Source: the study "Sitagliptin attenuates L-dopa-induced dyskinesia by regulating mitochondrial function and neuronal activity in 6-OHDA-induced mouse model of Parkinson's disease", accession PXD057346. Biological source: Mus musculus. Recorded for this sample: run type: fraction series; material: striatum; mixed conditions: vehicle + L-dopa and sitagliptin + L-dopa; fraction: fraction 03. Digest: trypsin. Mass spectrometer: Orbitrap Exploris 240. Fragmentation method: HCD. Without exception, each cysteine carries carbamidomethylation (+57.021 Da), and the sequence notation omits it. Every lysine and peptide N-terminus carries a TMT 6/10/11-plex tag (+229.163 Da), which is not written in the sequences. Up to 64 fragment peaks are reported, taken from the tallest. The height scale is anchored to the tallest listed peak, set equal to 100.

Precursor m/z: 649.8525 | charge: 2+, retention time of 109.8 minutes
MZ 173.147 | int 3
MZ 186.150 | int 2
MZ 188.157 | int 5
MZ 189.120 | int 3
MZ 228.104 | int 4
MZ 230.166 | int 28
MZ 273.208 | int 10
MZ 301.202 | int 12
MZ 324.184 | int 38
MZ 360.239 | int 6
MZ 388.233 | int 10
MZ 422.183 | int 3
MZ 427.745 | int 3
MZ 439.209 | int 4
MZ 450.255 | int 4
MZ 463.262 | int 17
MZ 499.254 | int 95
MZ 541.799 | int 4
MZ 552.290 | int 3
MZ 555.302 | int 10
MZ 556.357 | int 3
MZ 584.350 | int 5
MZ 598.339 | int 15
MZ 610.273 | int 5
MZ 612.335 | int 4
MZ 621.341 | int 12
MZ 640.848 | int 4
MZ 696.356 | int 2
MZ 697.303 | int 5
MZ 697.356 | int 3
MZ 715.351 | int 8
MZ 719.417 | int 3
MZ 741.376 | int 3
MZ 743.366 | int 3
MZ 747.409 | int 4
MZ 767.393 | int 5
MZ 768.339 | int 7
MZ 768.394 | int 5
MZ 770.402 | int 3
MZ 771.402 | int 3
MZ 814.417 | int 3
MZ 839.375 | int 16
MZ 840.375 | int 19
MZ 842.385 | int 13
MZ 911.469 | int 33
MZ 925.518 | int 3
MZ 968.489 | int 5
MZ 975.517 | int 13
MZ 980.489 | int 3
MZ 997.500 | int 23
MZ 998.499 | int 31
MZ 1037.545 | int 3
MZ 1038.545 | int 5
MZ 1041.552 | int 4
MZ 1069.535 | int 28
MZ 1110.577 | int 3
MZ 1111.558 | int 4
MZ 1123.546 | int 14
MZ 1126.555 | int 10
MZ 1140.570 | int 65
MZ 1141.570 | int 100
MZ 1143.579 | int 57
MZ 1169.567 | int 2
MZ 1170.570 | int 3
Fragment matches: 189.120 y2 +LG | 439.209 y4 +D(na)I | 552.290 y5 +L | 715.351 y6 +Y | 814.417 y7 +V | 911.469 y8 +P | 998.499 y9 +S | 301.202 b1 +A | 388.233 b2 +S | 584.350 b4 +PV | 747.409 b5 +Y | 997.500 b7 +LD(na) | 1110.577 b8 +I | 980.489 y9-H2O | 273.208 a1 | 360.239 a2 | 556.357 a4 | 719.417 a5 | 640.848 precursor-H2O^2+ | 610.273 int(PVYLD(na)) | 230.166 tag ion
Best hit: ASPVYLDILG with a sodium ion in place of a proton (+21.982 Da) (unlocalised)
Est. probability: 90%
From protein: BDNF/NT-3 growth factors receptor (Ntrk2, P15209) | Organism: Mus musculus